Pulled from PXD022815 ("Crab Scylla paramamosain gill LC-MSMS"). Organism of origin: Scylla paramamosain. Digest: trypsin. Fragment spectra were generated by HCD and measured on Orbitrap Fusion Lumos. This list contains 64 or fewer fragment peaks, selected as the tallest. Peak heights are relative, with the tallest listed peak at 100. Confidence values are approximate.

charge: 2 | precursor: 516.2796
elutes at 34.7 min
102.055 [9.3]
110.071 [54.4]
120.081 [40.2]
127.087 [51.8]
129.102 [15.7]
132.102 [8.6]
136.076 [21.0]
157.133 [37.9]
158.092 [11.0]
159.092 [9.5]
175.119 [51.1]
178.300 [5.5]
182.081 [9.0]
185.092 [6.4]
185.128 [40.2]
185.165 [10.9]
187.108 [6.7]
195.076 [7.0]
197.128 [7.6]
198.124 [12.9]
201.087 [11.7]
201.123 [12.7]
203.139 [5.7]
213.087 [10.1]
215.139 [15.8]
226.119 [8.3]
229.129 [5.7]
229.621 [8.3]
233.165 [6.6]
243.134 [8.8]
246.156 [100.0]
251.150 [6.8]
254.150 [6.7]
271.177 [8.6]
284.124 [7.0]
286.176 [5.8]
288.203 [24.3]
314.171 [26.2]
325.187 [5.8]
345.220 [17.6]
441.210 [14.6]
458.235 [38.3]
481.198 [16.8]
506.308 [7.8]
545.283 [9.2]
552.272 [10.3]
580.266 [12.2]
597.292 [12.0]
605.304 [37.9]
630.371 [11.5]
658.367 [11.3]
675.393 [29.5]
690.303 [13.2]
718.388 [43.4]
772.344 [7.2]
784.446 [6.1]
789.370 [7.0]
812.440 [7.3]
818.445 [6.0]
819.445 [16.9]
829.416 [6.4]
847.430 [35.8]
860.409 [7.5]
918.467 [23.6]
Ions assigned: 175.119 y1; 246.156 y2; 458.235 y4; 229.621 y4++; 605.304 y5; 718.388 y6; 847.430 y7; 918.467 y8; 185.128 b2; 314.171 b3; 158.092 y1-NH3; 229.129 y2-NH3; 441.210 y4-NH3; 829.416 y7-H2O; 157.133 a2; 286.176 a3; 185.092 int. PD-CO; 201.087 int. AE; 213.087 int. PD; 215.139 int. EL-CO; 243.134 int. EL; 284.124 int. PDA; 102.055 immonium E; 120.081 immonium F
Proposed peptides:
- LAELFPDAR - 99%
Mods: none
Molecular formula: C47H74N12O14
Precursor mass error: -0.1 ppm
Bonds covered: 7 of 8
Species: Scylla paramamosain
Neutral mass: 1030.545 Da
Residues the ladder does not order: P6-D7